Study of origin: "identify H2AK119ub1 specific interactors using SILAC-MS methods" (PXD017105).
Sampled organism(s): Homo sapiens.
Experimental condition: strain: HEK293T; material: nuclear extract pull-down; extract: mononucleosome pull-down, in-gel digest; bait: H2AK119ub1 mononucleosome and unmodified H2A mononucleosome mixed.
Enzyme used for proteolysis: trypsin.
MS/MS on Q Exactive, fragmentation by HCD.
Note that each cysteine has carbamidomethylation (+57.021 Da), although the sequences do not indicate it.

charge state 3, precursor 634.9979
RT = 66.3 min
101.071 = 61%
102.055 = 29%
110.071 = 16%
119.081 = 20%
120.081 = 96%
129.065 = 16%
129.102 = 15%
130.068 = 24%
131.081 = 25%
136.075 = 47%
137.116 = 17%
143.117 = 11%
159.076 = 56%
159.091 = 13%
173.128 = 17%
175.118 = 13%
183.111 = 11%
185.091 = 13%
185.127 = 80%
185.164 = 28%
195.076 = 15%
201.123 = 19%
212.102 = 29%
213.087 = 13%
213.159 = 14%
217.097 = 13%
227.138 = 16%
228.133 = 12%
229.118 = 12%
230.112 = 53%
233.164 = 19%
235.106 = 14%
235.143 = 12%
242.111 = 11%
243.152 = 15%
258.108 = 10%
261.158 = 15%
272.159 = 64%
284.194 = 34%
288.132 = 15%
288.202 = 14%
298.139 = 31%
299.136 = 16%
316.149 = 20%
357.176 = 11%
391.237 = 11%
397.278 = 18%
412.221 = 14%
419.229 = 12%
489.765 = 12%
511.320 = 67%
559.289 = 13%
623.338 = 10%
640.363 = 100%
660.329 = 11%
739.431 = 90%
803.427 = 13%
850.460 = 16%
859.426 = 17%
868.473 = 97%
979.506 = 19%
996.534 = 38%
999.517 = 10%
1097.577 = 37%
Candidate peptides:
* TGLFSATQTQEVENLVR[+10.0083]: high
Elemental formula: C75[13C]6H133N19[15N]4O29 | Theoretical neutral mass: 1901.9722 Da | Error: -0.2 ppm | Matched intensity: 72% | Cleavages seen: 12 of 16 | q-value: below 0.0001 | Source protein: ATP-dependent RNA helicase DDX55 (DDX55, Q8NHQ9) | Position in protein: 198-214 | Protein's organism: Homo sapiens
What each peak is: 640.363 is y5, 868.473 is y7, 120.081 is imm F, 739.431 is y6, 185.127 is y1, 511.320 is y4, 272.159 is b3, 101.071 is imm Q, 159.076 is b2, 230.112 is TQ internal, 996.534 is y8, 1097.577 is y9, 284.194 is y2, 212.102 is TQ-H2O internal, 102.055 is imm E, 185.164 is LV-CO internal, 131.081 is a2, 979.506 is y8-NH3, 233.164 is LF-CO internal, 201.123 is EV-CO internal, 397.278 is y3, 850.460 is y7-H2O, 261.158 is LF internal, 235.106 is FS internal, 213.159 is LV internal, 217.097 is FS-H2O internal, 559.289 is b6-H2O, 229.118 is EV internal, 228.133 is NL internal, 419.229 is b4, 489.765 is y8-H2O^2, 660.329 is b7-H2O, 357.176 is QEV internal, 258.108 is QE internal, 623.338 is y5-NH3